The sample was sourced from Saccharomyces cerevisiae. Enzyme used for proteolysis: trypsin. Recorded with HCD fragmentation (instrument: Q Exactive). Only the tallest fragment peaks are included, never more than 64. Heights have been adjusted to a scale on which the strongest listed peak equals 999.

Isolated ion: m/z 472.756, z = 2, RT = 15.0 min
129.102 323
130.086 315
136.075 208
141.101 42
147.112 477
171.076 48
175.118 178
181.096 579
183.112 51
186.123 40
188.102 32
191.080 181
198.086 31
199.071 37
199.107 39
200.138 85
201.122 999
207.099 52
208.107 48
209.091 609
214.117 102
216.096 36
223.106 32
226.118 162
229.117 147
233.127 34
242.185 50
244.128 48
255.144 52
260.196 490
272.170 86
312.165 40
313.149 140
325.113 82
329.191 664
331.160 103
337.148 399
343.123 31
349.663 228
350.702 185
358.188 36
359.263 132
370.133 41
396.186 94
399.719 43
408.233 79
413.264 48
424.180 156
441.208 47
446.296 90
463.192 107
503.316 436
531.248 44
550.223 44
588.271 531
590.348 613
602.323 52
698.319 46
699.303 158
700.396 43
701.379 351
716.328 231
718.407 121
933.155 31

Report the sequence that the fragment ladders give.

The precursor has m/z 472.756 and charge 2+, which gives a neutral mass of 943.497 Da.

y ladder, starting at 19.018 for water plus a proton, read from the C-terminus:
y1 147.112: +128.094 = K
y2 260.196: +113.084 = L/I
y3 359.263: +99.067 = V
y4 446.296: +87.033 = S
y5 503.316: +57.020 = G
y6 590.348: +87.032 = S
y7 718.407: +128.059 = Q
Delta mass, final y ion to intact peptide (MH+): 226.10 = a gap that may be E + P (this step gives no order)

Together the steps give [gap 226.10]QSGSVLK, with each open stretch written as its mass. Each L may be isoleucine.

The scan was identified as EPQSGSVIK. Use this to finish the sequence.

EP weighs 226.095, for the gap of 226.10.
Whole peptide: calculated 943.497 Da, measured 943.497.

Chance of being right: 99%
Peak assignments: 129.102 y1-H2O | 130.086 y1-NH3 | 147.112 y1 | 188.102 internal QS-CO | 198.086 internal QS-H2O | 199.107 a2 | 209.091 b2-H2O | 216.096 internal QS | 226.118 internal PQ | 242.185 y2-H2O | 244.128 internal GSV | 260.196 y2 | 313.149 internal PQS | 331.160 internal SGSV | 337.148 b3-H2O | 350.702 y7-H2O^2+ | 359.263 y3 | 399.719 y8-NH3^2+ | 408.233 y8^2+ | 424.180 b4-H2O | 446.296 y4 | 503.316 y5 | 590.348 y6 | 700.396 y7-H2O | 701.379 y7-NH3 | 718.407 y7
Looks chimeric with: DLQGSDGPR (2+, m/z 472.73): 175.118 y1 | 229.117 b2 | 272.170 y2 | 329.191 y3 | 531.248 y5 | 588.271 y6 | 716.328 y7